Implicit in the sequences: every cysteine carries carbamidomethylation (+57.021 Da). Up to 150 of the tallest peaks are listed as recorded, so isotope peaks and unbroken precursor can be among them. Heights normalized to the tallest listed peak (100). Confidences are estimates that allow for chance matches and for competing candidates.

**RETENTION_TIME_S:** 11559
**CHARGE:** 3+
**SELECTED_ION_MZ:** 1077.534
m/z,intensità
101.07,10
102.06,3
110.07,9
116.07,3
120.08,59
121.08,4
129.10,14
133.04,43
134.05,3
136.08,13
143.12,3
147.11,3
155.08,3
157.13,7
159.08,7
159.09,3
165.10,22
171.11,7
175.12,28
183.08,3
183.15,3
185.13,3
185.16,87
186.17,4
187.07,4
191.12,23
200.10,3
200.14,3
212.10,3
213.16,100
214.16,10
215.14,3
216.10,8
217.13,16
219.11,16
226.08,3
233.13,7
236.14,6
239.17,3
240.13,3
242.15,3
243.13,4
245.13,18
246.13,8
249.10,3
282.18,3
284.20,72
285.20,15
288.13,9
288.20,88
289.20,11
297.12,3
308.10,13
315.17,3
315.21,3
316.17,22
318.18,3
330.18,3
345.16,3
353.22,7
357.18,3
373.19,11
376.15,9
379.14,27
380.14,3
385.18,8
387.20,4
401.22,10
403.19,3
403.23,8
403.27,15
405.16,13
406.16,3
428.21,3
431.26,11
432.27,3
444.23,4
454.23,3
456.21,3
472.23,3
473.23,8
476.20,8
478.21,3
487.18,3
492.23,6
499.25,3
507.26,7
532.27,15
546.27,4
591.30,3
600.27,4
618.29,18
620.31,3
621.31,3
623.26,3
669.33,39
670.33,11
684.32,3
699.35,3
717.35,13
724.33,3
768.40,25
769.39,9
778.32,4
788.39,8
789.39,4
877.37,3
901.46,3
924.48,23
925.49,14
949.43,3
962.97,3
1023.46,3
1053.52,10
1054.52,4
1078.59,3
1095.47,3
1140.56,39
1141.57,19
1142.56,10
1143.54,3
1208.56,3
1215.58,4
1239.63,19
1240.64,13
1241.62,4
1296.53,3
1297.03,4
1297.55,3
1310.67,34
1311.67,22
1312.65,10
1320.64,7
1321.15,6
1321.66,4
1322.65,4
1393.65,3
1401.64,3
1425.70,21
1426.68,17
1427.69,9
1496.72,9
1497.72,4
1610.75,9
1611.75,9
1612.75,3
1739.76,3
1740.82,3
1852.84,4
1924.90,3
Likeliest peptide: LVAFCPFASSQVALENAN[Deamidated]AVSEGVVHEDLR
Match confidence: secure
Chemical formula: C141H220N38O47S
Cleavages seen: 18 of 29
Source protein: Nucleolar protein 56 (NOP56, O00567)
Residues: 48-77
Observed mass: 3229.580 Da
Peak labels:
* 175.12 = y1
* 288.20 = y2
* 403.23 = y3
* 532.27 = y4
* 669.33 = y5
* 768.40 = y6
* 924.48 = y8
* 1053.52 = y9
* 1140.56 = y10
* 1239.63 = y11
* 620.31 = y11++
* 1310.67 = y12
* 1425.70 = y13
* 1496.72 = y14
* 1320.64 = y25++
* 213.16 = b2
* 284.20 = b3
* 431.26 = b4
* 591.30 = b5
* 1208.56 = b11
* 454.23 = y8-NH3++
* 185.16 = a2
* 143.12 = int VA-CO
* 157.13 = int AL-CO
* 159.08 = int AS
* 171.11 = int VA
* 185.13 = int AL
* 187.07 = int AN[Deamidated]
* 191.12 = int AF-CO
* 215.14 = int LE-CO
* 216.10 = int SQ
* 217.13 = int PF-CO
* 219.11 = int AF
* 243.13 = int LE
* 245.13 = int PF
* 308.10 = int FC
* 315.17 = int SQV
* 316.17 = int PFA
* 318.18 = int VAF
* 357.18 = int LEN
* 379.14 = int AFC
* 405.16 = int FCP
* 476.20 = int AFCP
* 478.21 = int VAFC
* 618.29 = int PFASSQ
* 101.07 = immonium Q
* 102.06 = immonium E
* 110.07 = immonium H
* 120.08 = immonium F
* 133.04 = immonium C(cam)
* 121.08 = immonium F M+1
* 134.05 = immonium C(cam) M+1
* 186.17 = a2 M+1
* 214.16 = b2 M+1
* 285.20 = b3 M+1
* 289.20 = y2 M+1
* 380.14 = int AFC M+1
* 406.16 = int FCP M+1
* 432.27 = b4 M+1
* 670.33 = y5 M+1
* 769.39 = y6 M+1
* 925.49 = y8 M+1
* 1054.52 = y9 M+1
* 1141.57 = y10 M+1
* 1311.67 = y12 M+1
* 1321.15 = y25++ M+1
* 1321.66 = y25++ M+2
* 1497.72 = y14 M+1

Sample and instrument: The sample derives from Homo sapiens. Sample details: material: peripheral blood mononuclear cells; treatment: untreated control; extract: nuclear proteins; method: Q Exactive LC-MS/MS. Digested with trypsin. Precursors were fragmented using HCD.